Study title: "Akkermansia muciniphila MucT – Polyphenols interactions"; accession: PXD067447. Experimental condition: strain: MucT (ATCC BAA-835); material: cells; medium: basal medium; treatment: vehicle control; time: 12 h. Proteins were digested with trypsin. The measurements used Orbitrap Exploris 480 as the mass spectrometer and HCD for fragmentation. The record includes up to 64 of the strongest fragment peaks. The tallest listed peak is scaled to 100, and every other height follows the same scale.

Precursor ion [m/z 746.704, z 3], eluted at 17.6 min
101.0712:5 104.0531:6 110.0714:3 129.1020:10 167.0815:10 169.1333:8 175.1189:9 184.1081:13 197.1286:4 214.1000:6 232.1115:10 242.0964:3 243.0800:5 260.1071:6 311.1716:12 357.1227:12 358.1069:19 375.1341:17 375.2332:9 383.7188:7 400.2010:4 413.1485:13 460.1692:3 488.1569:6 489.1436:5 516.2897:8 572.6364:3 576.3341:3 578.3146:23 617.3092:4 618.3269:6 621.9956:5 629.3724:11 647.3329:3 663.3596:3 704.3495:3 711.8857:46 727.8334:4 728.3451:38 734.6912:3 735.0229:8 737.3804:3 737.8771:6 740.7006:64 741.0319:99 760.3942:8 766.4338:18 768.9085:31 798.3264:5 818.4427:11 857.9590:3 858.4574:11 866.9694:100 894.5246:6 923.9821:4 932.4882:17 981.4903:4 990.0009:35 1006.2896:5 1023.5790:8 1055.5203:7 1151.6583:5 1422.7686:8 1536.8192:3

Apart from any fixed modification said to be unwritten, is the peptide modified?
Yes, it is modified: propionamide on C9.

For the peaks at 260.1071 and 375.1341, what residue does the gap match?
A residue mass of 115.0269, that of aspartate (D), matches the observed gap of 115.0270.

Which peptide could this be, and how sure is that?
QMDMPVNPC(pam)KEKHLNNIR (strong, 90%)

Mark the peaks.
101.0712 = a1 | 104.0531 = imm. M | 110.0714 = imm. H | 169.1333 = internal PV-CO | 175.1189 = y1 | 197.1286 = internal PV | 232.1115 = a2 | 242.0964 = b2-H2O | 243.0800 = b2-NH3 | 260.1071 = b2 | 311.1716 = internal PVN | 357.1227 = b3-H2O | 358.1069 = b3-NH3 | 375.1341 = b3 | 383.7188 = y6++ | 400.2010 = internal PC(pam)K | 489.1436 = b4-NH3 | 516.2897 = y4 | 576.3341 = y9++ | 621.9956 = y15+++ | 629.3724 = y5 | 663.3596 = y10++ | 711.8857 = y11++ | 727.8334 = b12-H2O++ | 740.7006 = prec-H2O+++ | 741.0319 = prec-NH3+++ | 760.3942 = y12-NH3++ | 766.4338 = y6 | 768.9085 = y12++ | 798.3264 = b7-H2O | 818.4427 = y13++ | 857.9590 = y14-H2O++ | 858.4574 = y14-NH3++ | 866.9694 = y14++ | 894.5246 = y7 | 923.9821 = y15-NH3++ | 932.4882 = y15++ | 981.4903 = y16-NH3++ | 990.0009 = y16++ | 1023.5790 = y8 | 1055.5203 = y17++ | 1151.6583 = y9 | 1422.7686 = y11 | 1536.8192 = y12